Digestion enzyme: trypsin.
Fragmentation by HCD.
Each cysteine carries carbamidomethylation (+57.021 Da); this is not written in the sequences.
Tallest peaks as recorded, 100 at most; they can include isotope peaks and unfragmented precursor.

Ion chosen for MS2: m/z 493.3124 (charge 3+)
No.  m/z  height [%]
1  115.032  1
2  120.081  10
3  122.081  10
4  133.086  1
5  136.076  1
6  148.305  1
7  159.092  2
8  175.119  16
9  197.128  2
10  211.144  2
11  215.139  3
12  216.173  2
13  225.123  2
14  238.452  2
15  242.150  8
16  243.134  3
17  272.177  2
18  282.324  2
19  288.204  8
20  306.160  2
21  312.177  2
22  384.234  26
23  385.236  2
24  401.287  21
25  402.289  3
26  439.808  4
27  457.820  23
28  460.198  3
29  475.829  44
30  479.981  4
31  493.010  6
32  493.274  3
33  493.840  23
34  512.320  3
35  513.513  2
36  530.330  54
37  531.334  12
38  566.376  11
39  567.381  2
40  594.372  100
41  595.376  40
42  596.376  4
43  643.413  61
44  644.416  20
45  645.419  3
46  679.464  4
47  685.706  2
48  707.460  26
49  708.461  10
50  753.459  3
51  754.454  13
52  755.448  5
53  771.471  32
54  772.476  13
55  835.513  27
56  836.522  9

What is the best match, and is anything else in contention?
RNLPLLQIELLR (very strong, 99%)

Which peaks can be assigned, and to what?
y(1) 175.119, y(2) 288.204, y(3) 401.287, y(4) 530.330, y(5) 643.413, y(6) 771.471, b(3) 384.234, b(5) 594.372, b(6) 707.460, b(7) 835.513, y(4)-18 512.320, y(6)-18 753.459, a(5) 566.376, a(6) 679.464, int LP 211.144, int IE-28 215.139, int IE-18 225.123, int LQ 242.150, int IE 243.134, b(3) iso1 385.236, y(3) iso1 402.289, y(4) iso1 531.334, a(5) iso1 567.381, b(5) iso1 595.376, b(5) iso2 596.376, y(5) iso1 644.416, y(5) iso2 645.419, b(6) iso1 708.461, y(6) iso1 772.476, b(7) iso1 836.522